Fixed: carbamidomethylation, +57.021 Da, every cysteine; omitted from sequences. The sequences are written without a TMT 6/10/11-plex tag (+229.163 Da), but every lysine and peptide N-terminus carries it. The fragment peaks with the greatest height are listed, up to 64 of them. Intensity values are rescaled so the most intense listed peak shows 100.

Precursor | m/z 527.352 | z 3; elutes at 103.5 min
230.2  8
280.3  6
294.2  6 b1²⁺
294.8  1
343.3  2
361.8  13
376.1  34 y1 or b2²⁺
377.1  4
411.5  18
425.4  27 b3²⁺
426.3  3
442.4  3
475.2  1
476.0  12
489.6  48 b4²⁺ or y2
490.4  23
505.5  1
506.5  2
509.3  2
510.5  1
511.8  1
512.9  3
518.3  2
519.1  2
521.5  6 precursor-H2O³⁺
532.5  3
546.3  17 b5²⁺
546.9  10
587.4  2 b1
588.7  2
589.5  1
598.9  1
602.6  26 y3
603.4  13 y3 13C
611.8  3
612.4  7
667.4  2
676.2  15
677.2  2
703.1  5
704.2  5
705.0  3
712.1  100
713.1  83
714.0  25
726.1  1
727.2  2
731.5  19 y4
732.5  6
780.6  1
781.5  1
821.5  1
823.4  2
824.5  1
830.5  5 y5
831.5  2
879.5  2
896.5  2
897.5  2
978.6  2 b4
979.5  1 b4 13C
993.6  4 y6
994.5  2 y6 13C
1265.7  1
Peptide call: KYVELLK
Confidence in the match: high
Modifications: only the fixed ones
Molecular formula: C67[13C]12H133N12[15N]3O17
Theoretical neutral mass: 1579.0318 Da
Bonds covered: 5 of 6
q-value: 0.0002
Protein's organism: Homo sapiens
Order not fixed by the main ion series: L6-K7

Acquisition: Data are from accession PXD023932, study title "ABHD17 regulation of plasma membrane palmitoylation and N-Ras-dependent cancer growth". Organism of origin: Homo sapiens. Experimental condition: strain: OCI-AML3; material: cells. The enzyme used for digestion was trypsin. These are CID spectra. Fragment masses are of low resolution, good to about 0.5 m/z.